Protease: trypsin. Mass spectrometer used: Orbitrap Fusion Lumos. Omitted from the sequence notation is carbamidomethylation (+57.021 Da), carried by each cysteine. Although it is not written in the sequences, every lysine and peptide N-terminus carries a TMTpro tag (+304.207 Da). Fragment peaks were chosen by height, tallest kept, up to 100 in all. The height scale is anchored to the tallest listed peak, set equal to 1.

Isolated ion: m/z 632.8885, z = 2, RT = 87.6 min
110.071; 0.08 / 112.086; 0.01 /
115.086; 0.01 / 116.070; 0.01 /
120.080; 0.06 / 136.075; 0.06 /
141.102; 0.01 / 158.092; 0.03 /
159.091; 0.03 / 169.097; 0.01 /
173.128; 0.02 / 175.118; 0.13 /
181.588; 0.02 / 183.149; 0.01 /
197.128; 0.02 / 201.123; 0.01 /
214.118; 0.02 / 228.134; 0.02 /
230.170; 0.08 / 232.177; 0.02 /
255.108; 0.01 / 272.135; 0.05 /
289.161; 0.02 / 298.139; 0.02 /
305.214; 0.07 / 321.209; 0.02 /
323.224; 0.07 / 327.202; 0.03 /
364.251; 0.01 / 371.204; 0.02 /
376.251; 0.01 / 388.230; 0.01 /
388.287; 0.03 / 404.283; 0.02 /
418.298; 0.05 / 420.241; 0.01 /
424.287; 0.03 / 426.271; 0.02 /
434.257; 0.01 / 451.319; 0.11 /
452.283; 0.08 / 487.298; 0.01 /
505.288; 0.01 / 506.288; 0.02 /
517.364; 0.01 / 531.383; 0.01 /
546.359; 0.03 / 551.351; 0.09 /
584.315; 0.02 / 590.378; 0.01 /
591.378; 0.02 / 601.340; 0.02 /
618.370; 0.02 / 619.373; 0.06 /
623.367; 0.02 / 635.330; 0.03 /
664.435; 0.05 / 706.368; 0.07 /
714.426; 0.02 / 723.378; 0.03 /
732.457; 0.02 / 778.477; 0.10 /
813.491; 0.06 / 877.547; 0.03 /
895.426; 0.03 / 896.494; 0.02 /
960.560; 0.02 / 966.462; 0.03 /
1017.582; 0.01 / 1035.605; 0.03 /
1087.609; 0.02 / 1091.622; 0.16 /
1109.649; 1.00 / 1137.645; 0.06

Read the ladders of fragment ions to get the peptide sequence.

The 2+ precursor at m/z 632.8885 corresponds to a neutral mass of 1263.762 Da.

y series, read from the C-terminus, beginning at water plus a proton (19.018):
y1 175.118: +156.100 = R
y2 289.161: +114.043 = N
y3 388.230: +99.069 = V
y4 487.298: +99.068 = V
y5 601.340: +114.042 = N
y6 714.426: +113.086 = L/I
y7 813.491: +99.065 = V
Step from the last y ion to MH+: 451.28 = F with the terminal +304.21

b ladder from the N-terminus, baseline proton = 1.007:
b1 452.283: +451.276 = F with the terminal +304.21
b2 551.351: +99.068 = V
b3 664.435: +113.084 = L/I
b4 778.477: +114.042 = N
b5 877.547: +99.070 = V
MH+ less water exceeds the last b ion by 369.21, corresponding to a gap (residues unknown)

The matched sequence, FVINVVNR, has a theoretical mass of 1263.762 Da. The ladders do not distinguish L from I.

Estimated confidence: 99%
Labelled peaks: y1 = 175.118, y2 = 289.161, y3 = 388.230, y4 = 487.298, y5 = 601.340, y6 = 714.426, y7 = 813.491, b1 = 452.283, b2 = 551.351, b3 = 664.435, b4 = 778.477, b5 = 877.547, y1-NH3 = 158.092, y2-NH3 = 272.135, y3-NH3 = 371.204, y5-NH3 = 584.315, a1 = 424.287, int. VIN = 327.202, int. VINV = 426.271, R-NH3 immonium = 112.086, F immonium = 120.080, whole tag = 305.214